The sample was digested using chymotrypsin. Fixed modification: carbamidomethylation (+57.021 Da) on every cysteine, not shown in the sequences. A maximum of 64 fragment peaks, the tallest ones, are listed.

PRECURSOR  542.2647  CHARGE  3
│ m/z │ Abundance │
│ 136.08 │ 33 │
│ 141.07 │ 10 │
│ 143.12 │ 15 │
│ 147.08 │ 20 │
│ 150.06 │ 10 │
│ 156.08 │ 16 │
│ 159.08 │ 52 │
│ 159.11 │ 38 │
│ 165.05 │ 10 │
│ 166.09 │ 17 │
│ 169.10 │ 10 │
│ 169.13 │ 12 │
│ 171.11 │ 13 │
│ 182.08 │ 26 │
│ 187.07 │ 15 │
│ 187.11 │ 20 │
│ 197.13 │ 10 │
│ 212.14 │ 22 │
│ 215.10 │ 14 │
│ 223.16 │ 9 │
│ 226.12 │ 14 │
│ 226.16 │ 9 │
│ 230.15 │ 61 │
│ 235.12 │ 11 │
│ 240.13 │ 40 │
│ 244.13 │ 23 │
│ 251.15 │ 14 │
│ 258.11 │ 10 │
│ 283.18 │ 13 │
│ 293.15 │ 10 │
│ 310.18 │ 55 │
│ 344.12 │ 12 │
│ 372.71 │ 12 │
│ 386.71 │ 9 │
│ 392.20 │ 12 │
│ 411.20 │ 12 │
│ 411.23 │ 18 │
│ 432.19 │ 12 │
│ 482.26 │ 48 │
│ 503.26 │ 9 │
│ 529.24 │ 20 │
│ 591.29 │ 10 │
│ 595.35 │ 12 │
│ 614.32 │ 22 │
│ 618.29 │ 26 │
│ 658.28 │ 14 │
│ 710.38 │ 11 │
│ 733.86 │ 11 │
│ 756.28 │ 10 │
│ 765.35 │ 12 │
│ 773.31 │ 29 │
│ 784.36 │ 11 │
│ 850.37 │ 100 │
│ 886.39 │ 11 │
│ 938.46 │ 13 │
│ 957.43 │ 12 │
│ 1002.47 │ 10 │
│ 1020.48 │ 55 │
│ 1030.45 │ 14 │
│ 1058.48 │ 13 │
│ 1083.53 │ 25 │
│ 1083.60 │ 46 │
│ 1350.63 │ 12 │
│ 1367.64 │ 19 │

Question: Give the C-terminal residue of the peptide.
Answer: Tyrosine (Y)

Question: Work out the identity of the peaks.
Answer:
  136.08 imm. Y
  141.07 b2-H2O
  147.08 y2-NH3 2+
  159.08 b2
  182.08 y1
  230.15 a3
  240.13 b3-H2O
  293.15 y2-NH3
  310.18 y2
  344.12 NND internal
  411.23 y3
  482.26 y4
  591.29 y10 2+
  595.35 y5
  618.29 y11-NH3 2+
  710.38 y6
  733.86 y13 2+
  938.46 y8
  1030.45 b10
  1350.63 y12-NH3
  1367.64 y12

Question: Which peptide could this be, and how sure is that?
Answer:
1. ASVDADKNNDIATKY (confident, 99%)

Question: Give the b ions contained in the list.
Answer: b2 and b10.